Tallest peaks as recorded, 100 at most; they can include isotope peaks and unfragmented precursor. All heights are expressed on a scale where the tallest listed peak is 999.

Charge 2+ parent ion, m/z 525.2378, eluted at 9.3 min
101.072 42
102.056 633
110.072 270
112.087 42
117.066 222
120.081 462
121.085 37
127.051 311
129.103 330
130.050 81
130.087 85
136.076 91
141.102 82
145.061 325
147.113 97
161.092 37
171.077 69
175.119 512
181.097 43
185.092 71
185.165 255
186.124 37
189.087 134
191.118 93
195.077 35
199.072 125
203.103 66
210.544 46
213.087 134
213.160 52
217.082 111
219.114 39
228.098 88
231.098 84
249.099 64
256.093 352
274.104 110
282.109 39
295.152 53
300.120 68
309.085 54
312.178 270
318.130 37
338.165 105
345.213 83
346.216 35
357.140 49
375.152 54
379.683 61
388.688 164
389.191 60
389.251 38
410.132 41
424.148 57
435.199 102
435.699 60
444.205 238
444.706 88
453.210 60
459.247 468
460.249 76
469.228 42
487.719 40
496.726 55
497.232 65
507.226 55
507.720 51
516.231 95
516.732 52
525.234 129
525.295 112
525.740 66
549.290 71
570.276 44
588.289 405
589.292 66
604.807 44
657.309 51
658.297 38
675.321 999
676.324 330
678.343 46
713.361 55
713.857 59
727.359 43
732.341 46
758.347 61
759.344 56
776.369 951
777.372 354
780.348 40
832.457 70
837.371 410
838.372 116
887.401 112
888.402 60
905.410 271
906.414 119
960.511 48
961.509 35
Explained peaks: y5+ = 675.32; y6+ = 776.37; imm. E = 102.06; y1+ = 175.12; y3+ = 459.25; imm. F = 120.08; y4+ = 588.29; y6+ 13C = 777.37; b3-H2O+ = 256.09; y5+ 13C = 676.32; b2+ = 145.06; b2-H2O+ = 127.05; y7+ = 905.41; imm. H = 110.07; y2+ = 312.18; y7-H2O++ = 444.21; a2+ = 117.07; y6++ = 388.69; internal TS = 189.09; internal ET-H2O = 213.09; p++ = 525.23; internal SE-H2O = 199.07; y7+ 13C = 906.41; y7-H2O+ = 887.40; internal SE = 217.08; b3+ = 274.10; y5++ = 338.17; p-H2O++ = 516.23; y7-H2O++ 13C = 444.71; internal ET = 231.10; y3+ 13C = 460.25; internal TS-H2O = 171.08; internal SET-H2O = 300.12; y4+ 13C = 589.29; internal ET-CO = 203.10; p++ 13C = 525.74; y8++ 13C = 497.23; y6-H2O++ = 379.68; y6++ 13C = 389.19; y7++ = 453.21; y7-H2O+ 13C = 888.40; y8++ = 496.73; b4+ = 375.15; y2-NH3+ = 295.15; p-H2O++ 13C = 516.73; y5-H2O+ = 657.31; b4-H2O+ = 357.14; y4-H2O+ = 570.28; imm. R-NH3 = 112.09; y8-H2O++ = 487.72; y5-NH3+ = 658.30; internal TS-CO = 161.09; internal SET = 318.13; imm. F 13C = 121.09
Best candidate: GSETSEFHR (confident, 99%)
Mods: none; Molecular formula: C43H64N14O17; Theoretical neutral mass: 1048.4574 Da; Error: +3.5 ppm; Bond coverage: 8 of 8; From protein: Heat shock protein homolog (LOC116303828, A0A6P8ISI5); Protein positions: 43-51; Precursor neutral mass: 1048.461 Da; Specificity: one end was not made by the enzyme; Order not fixed by the main ion series: none

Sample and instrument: The sample was sourced from Actinia fragacea. Enzymatic digestion was performed using trypsin. MS/MS on Q Exactive HF, fragmentation by HCD.